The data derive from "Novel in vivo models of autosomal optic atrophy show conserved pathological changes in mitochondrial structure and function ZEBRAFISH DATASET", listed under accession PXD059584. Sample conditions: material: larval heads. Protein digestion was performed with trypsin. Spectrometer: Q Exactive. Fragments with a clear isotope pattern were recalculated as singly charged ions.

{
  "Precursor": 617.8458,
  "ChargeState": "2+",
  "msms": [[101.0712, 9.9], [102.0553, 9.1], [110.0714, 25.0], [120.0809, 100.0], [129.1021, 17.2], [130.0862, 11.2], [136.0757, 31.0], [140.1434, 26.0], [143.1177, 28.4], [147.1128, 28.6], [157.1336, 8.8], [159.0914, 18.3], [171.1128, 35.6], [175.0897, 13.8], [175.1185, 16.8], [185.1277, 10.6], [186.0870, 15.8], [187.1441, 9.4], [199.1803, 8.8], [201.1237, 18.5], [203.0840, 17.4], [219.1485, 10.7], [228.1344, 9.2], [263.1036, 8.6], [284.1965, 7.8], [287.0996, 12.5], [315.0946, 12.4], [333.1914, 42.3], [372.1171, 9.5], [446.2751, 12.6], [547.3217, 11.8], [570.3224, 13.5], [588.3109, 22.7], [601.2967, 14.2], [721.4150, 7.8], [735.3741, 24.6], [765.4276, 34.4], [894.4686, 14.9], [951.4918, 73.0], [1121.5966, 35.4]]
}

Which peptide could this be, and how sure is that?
{"LGLGEFATLWK": "near certain"}

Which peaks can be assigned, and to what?
102.0553 (imm E), 120.0809 (imm F), 129.1021 (y1-18), 130.0862 (y1-17), 143.1177 (a2), 147.1128 (y1), 159.0914 (imm W), 171.1128 (b2), 228.1344 (internal GLG), 284.1965 (b3), 333.1914 (y2), 446.2751 (y3), 547.3217 (y4), 765.4276 (y6), 894.4686 (y7), 951.4918 (y8), 1121.5966 (y10)

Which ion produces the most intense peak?
The identity of the m/z 120.0809 peak is imm F: the immonium ion of phenylalanine.

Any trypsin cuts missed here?
None.

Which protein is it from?
calpain-2 (capn2b, Q504F5), residues 588 to 598.